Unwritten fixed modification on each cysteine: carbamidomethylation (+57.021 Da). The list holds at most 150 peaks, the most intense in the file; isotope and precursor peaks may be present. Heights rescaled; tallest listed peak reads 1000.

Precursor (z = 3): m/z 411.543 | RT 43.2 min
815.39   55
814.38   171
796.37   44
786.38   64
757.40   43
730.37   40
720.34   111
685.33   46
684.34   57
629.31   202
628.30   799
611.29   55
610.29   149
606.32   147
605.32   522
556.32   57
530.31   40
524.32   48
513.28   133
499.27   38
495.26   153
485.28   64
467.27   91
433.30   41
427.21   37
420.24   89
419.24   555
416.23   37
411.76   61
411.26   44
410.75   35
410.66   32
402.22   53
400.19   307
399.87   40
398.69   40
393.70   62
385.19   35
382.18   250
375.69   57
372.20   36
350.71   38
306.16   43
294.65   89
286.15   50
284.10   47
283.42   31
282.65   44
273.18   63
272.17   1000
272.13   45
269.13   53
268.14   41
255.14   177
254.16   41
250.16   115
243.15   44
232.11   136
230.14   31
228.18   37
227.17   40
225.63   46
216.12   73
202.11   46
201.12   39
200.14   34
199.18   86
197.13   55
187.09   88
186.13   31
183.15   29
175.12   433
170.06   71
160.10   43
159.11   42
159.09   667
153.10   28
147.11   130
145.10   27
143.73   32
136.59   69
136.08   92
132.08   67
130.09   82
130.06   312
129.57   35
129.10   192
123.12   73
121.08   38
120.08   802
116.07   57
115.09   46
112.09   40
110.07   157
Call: ERNLDWFPR (confidence 0.99)
Mods: none
Formula: C56H81N17O15
Explained intensity: 68%
Bonds covered: 7 of 8
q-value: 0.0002
Observed mass: 1231.607 Da
Order taken from the database: E1-R2
Assignments: 175.12 is y(1) +R; 272.17 is y(2) +P; 136.59 is y(2)++; 419.24 is y(3) +F; 605.32 is y(4) +W; 720.34 is y(5) +D; 286.15 is b(2) +ER; 400.19 is b(3) +N; 513.28 is b(4) +L; 628.30 is b(5) +D; 814.38 is b(6) +W; 254.16 is y(2)-H2O; 255.14 is y(2)-NH3; 402.22 is y(3)-NH3; 294.65 is y(4)-NH3++; 268.14 is b(2)-H2O; 269.13 is b(2)-NH3; 382.18 is b(3)-H2O; 495.26 is b(4)-H2O; 610.29 is b(5)-H2O; 796.37 is b(6)-H2O; 398.69 is b(6)-H2O++; 372.20 is a(3); 485.28 is a(4); 112.09 is immonium R-NH3; 120.08 is immonium F; 159.09 is immonium W; 121.08 is immonium F isotope; 160.10 is immonium W isotope; 273.18 is y(2) isotope; 420.24 is y(3) isotope; 606.32 is y(4) isotope; 611.29 is b(5)-H2O isotope; 629.31 is b(5) isotope; 815.39 is b(6) isotope

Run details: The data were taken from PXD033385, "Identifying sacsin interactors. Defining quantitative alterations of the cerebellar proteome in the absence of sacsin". The study's record names Homo sapiens and Mus musculus. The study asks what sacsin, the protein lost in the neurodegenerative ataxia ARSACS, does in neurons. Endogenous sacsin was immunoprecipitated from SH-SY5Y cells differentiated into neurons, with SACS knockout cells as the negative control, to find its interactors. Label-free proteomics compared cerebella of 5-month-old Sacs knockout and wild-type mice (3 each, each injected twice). Conditions of this sample: strain: C57BL/6; material: cerebellum; genotype: wild type; extract: whole tissue lysate (8 M urea); method: Orbitrap Exploris 480. Enzyme: trypsin. The peptide ions were fragmented by HCD.